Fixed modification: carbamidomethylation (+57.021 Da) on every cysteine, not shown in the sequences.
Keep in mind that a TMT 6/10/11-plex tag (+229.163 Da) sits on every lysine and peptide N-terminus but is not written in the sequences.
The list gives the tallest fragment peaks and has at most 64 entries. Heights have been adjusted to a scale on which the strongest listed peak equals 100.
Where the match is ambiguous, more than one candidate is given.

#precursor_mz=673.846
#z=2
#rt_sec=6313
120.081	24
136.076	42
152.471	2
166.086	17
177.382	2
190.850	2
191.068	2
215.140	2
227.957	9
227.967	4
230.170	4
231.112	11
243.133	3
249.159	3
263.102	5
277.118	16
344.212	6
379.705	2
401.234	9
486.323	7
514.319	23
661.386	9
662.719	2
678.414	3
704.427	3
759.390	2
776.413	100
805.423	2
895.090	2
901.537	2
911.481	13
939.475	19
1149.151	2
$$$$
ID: NGLFDYLEF
Match confidence: 99%
Other candidates: none
Modifications: only the fixed ones | Monoisotopic mass: 1345.6757 Da | Backbone bonds with an ion: 7 of 8 | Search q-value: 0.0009 | Observed mass: 1345.677 Da | Specificity: one end was not made by the enzyme
Labelled peaks: 120.081 -> imm. F, 136.076 -> imm. Y, 166.086 -> y1, 215.140 -> internal LE-CO, 230.170 -> intact tag, 243.133 -> internal LE, 263.102 -> internal FD, 277.118 -> y2-H2O, 344.212 -> b1, 401.234 -> b2, 486.323 -> a3, 514.319 -> b3, 661.386 -> b4, 759.390 -> b5-NH3, 776.413 -> b5, 911.481 -> a6, 939.475 -> b6

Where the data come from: The sample analysed here came from Drosophila melanogaster. Sample details: material: embryos; time: 18-24 h after egg laying; extract: anti-HA immunoprecipitation; mixed conditions: BRWD3-HA IP and Oregon-R control IP, 3 replicates each. Digest: trypsin. Setup: Orbitrap Fusion, HCD.